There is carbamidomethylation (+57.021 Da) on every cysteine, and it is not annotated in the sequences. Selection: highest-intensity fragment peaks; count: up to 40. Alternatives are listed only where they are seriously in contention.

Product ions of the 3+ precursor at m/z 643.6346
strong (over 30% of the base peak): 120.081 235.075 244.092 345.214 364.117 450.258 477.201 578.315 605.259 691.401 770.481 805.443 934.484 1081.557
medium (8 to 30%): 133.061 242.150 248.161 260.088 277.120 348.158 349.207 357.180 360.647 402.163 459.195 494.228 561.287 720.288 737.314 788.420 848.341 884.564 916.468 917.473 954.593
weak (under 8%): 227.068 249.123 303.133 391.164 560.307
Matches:
#1 M[+15.9949]SELQDQFENLQTTTK (confidence 99%)
Mods: oxidation on M1 | Elemental formula: C80H129N21O32S | Monoisotopic mass: 1927.8833 Da | Error: -0.7 ppm | Intensity explained: 78% | Backbone bonds with an ion: 13 of 15 | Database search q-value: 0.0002 | Order not fixed by the main ion series: M1-S2, T15-K16
Peaks accounted for: 120.081 (imm F) | 235.075 (b2) | 242.150 (internal LQ) | 244.092 (internal QD) | 248.161 (y2) | 249.123 (internal FE-CO) | 277.120 (internal FE) | 349.207 (y3) | 357.180 (internal LQD) | 364.117 (b3) | 391.164 (internal DQF) | 450.258 (y4) | 459.195 (b4-H2O) | 477.201 (b4) | 560.307 (y5-H2O) | 561.287 (y5-NH3) | 578.315 (y5) | 605.259 (b5) | 691.401 (y6) | 720.288 (b6) | 788.420 (y7-NH3) | 805.443 (y7) | 848.341 (b7) | 916.468 (y8-H2O) | 934.484 (y8) | 1081.557 (y9)

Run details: The study's record names Spodoptera frugiperda and Trichoplusia ni. Conditions of this sample: strain: High Five; material: cells; extract: tryptic peptides, high pH reversed-phase prefractionated; method: MaxQuant Andromeda peak list, HCD FTMS. Protease: trypsin. Note that fragments of known charge are reported as if singly charged.